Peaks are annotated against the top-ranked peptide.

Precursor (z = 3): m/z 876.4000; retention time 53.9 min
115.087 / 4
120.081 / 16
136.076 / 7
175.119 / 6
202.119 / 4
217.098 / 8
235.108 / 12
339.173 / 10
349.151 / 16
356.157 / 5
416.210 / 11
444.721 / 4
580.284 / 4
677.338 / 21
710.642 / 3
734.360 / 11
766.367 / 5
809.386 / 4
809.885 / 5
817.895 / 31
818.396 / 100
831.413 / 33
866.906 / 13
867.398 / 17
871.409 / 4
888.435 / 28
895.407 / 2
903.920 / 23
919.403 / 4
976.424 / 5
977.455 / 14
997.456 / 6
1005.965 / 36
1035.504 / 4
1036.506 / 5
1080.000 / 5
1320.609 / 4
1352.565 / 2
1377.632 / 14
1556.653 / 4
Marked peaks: 175.119 (y1+ +R), 580.284 (y5+), 677.338 (y6+ +P), 339.173 (y6++), 734.360 (y7+ +G), 831.413 (y8+ +P), 416.210 (y8++), 888.435 (y9+ +G), 444.721 (y9++), 1035.504 (y10+ +F), 1320.609 (y14+), 1377.632 (y15+ +G), 871.409 (y9-NH3+), 349.151 (int. SNF), 356.157 (int. PGSN), 120.081 (imm. F), 1036.506 (y10+ 13C)
Hits:
1) (ac)-GRGGNFGFGDSRGGGGNFGPGPGSNFR, 0.90
Mods: acetylation on the N-terminus
Calculated mass: 2626.1810 Da
Precursor mass error: -1.1 ppm
From protein: Heterogeneous nuclear ribonucleoproteins A2/B1 (HNRNPA2B1, P22626)
Residues: 202-228
Organism: Homo sapiens
Precursor neutral mass: 2626.178 Da
Stretches of unproven order: G1-R12, G14-N17, G23-F26

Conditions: Taxonomy: Homo sapiens. The data were collected using HCD fragmentation.